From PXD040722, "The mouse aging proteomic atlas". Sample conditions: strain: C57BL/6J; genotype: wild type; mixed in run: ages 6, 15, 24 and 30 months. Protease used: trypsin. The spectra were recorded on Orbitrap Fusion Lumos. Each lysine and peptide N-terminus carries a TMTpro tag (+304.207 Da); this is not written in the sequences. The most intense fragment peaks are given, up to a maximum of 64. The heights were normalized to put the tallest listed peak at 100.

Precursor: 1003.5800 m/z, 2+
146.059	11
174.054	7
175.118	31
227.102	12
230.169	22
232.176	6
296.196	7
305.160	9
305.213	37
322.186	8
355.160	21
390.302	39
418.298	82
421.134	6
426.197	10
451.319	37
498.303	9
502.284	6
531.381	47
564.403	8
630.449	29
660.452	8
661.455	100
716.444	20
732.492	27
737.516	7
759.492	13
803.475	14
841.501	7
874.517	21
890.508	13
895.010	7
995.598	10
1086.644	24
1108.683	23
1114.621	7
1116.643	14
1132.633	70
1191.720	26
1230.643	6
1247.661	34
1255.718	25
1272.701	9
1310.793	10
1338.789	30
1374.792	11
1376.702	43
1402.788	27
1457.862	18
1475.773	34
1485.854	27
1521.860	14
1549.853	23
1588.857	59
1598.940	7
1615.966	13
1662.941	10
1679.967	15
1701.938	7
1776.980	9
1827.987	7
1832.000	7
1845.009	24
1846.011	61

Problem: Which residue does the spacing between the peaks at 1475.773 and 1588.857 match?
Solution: The spacing of 113.084 matches leucine or isoleucine (L/I), whose residue mass is 113.084.

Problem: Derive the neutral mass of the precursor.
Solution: From (m/z − 1.00728) × 2 we get 2005.145 Da.

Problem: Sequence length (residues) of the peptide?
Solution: The peptide has 15 residues.

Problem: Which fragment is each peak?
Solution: 175.12 y1 +R, 322.19 y2 +F, 716.44 y6, 803.48 y7 +S, 890.51 y8 +S, 1132.63 y10 +EL, 1247.66 y11 +D, 1376.70 y12 +E, 1475.77 y13 +V, 1588.86 y14 +L, 418.30 b1 +I, 531.38 b2 +L, 630.45 b3 +V, 759.49 b4 +E, 874.52 b5 +D, 1116.64 b7 +EL, 305.16 y2-NH3, 1114.62 y10-H2O, 1230.64 y11-NH3, 1272.70 b9-H2O, 390.30 a1, 296.20 internal PVV, 305.21 cleaved tag

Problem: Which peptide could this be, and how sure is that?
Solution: {"ILVEDELSSPVVVFR": "near certain"}

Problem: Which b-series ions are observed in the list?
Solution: b1, b2, b3, b4, b5 and b7.